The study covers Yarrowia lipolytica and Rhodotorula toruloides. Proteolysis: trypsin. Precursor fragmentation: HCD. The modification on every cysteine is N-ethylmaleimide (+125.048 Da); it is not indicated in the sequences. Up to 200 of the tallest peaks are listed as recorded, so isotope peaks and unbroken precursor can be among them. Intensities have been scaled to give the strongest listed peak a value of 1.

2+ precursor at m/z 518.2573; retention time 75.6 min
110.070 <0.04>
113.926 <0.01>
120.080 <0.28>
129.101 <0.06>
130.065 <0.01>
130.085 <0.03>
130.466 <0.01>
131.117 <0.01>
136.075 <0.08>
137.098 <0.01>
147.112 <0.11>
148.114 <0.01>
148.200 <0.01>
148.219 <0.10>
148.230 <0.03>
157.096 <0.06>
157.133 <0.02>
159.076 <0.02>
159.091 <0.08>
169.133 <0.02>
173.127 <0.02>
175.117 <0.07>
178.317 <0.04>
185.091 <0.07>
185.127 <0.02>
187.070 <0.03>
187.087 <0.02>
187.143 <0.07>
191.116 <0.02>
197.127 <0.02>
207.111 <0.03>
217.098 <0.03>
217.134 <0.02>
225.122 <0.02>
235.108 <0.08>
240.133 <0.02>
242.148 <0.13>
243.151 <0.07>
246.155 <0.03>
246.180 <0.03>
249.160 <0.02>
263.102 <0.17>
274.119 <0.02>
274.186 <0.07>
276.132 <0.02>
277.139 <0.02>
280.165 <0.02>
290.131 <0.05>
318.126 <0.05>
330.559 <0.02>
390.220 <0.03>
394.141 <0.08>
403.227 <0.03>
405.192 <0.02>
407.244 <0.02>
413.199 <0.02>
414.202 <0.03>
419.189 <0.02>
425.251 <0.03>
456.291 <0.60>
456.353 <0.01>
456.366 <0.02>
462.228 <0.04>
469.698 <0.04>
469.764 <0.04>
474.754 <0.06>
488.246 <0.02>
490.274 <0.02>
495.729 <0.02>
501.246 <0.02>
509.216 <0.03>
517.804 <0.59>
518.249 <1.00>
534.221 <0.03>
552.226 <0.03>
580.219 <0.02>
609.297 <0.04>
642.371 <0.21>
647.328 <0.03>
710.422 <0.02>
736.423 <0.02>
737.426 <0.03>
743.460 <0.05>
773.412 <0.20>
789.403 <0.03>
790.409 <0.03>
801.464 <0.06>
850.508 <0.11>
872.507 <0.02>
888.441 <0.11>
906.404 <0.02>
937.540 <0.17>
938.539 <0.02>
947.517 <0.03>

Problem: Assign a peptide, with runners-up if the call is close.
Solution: FDMWPALR
Match confidence: 95%
Also possible: none in contention

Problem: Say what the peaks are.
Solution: y4 456.291, imm. F 120.080, y5 642.371, y6 773.412, b2 263.102, y7 888.441, imm. W 159.091, b3 394.141, a2 235.108, y1 175.117, internal MW-CO 290.131, internal MW 318.126, a4 552.226, internal AL 185.127, b4 580.219, internal AL-CO 157.133

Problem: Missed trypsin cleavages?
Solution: Zero.

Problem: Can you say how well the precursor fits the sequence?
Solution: Theoretical m/z 518.2577; mass error -0.7 ppm.

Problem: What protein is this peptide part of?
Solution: BY PROTMAP: gi|342320602|gb|EGU12541.1| Proteophosphoglycan 5 [Rhodotorula glutinis ATCC 204091] (FGENESH: predicted gene_1.31, A0A0K3C6S8, Rhodotorula toruloides), residues 1801 to 1808; the same sequence is also encoded elsewhere (other genes: 3).

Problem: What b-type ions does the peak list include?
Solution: b2, b3 and b4.